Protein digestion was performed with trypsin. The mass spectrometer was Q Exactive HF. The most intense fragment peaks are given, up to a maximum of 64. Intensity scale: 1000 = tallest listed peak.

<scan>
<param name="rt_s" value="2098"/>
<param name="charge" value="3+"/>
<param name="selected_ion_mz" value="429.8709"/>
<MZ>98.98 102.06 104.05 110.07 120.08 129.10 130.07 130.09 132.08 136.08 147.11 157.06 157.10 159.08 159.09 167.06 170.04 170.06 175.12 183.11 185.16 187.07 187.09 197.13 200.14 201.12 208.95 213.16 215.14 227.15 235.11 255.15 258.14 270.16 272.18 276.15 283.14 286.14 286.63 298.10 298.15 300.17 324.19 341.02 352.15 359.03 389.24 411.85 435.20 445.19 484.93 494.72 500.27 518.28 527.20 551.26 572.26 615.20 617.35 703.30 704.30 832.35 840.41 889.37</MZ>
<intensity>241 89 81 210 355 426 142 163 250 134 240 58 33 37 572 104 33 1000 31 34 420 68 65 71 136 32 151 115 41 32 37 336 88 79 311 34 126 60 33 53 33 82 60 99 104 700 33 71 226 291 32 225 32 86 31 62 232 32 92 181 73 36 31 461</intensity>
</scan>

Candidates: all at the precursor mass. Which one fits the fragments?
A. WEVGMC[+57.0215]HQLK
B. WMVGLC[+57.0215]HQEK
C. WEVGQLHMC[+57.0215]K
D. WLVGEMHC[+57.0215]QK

Final answer: D, WLVGEMHC[+57.0215]QK.

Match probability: 99%
Ion assignments:
mz,ion
147.11,y1
435.20,y3
572.26,y4
286.63,y4++
703.30,y5
352.15,y5++
832.35,y6
889.37,y7
445.19,y7++
494.72,y8++
551.26,y9++
300.17,b2
129.10,y1-H2O
130.09,y1-NH3
258.14,y2-NH3
272.18,a2
286.14,int VGE
102.06,E immonium
104.05,M immonium
110.07,H immonium
159.09,W immonium